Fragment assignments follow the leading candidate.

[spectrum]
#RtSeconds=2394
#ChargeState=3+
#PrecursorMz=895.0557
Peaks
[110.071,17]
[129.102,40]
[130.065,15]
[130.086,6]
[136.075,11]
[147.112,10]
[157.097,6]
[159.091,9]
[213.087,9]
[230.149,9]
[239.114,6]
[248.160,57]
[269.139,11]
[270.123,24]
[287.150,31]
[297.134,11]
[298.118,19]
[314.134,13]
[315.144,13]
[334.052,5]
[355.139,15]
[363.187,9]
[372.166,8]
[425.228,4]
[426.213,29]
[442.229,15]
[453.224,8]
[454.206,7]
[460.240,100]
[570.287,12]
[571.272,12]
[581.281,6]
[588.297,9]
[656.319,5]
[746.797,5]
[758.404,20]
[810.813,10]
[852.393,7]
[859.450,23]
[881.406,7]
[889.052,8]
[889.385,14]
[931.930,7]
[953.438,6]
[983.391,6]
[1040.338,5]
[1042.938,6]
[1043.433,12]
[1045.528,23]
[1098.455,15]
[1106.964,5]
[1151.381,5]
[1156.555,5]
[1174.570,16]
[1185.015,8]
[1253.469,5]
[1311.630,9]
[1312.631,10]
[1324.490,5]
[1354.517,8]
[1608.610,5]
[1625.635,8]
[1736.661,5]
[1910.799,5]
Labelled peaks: 147.11 (y1) | 248.16 (y2) | 363.19 (y3) | 460.24 (y4) | 588.30 (y5) | 758.40 (y7) | 859.45 (y8) | 1045.53 (y9) | 1174.57 (y10) | 1311.63 (y11) | 656.32 (y11²⁺) | 881.41 (y15²⁺) | 931.93 (y16²⁺) | 1042.94 (y17²⁺) | 1106.96 (y18²⁺) | 1185.02 (y20²⁺) | 315.14 (b2) | 372.17 (b3) | 129.10 (y1-H2O) | 130.09 (y1-NH3) | 230.15 (y2-H2O) | 442.23 (y4-H2O) | 570.29 (y5-H2O) | 571.27 (y5-NH3) | 1156.56 (y10-H2O) | 1098.46 (y18-NH3²⁺) | 297.13 (b2-H2O) | 298.12 (b2-NH3) | 355.14 (b3-NH3) | 453.22 (b4-H2O) | 454.21 (b4-NH3) | 581.28 (b5-H2O) | 1253.47 (b10-H2O) | 1354.52 (b11-H2O) | 810.81 (b13-H2O²⁺) | 287.15 (a2) | 889.05 (prec-H2O³⁺) | 889.39 (prec-NH3³⁺) | 157.10 (internal GV) | 213.09 (internal PD) | 239.11 (internal TH) | 314.13 (internal PDT) | 110.07 (imm(H)) | 136.08 (imm(Y)) | 159.09 (imm(W)) | 1043.43 (y17²⁺ 13C) | 1312.63 (y11 13C)
Sequence: QWGVQC(cys)TGEYTHEWTGLQPDTK (prob. 0.90)
Calculated monoisotopic mass: 2682.1479 Da | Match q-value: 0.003

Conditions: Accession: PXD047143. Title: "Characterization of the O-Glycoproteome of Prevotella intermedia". The sample material stems from Prevotella intermedia ATCC 25611 = DSM 20706. Proteolysis: trypsin. Which instrument? Orbitrap Fusion Lumos.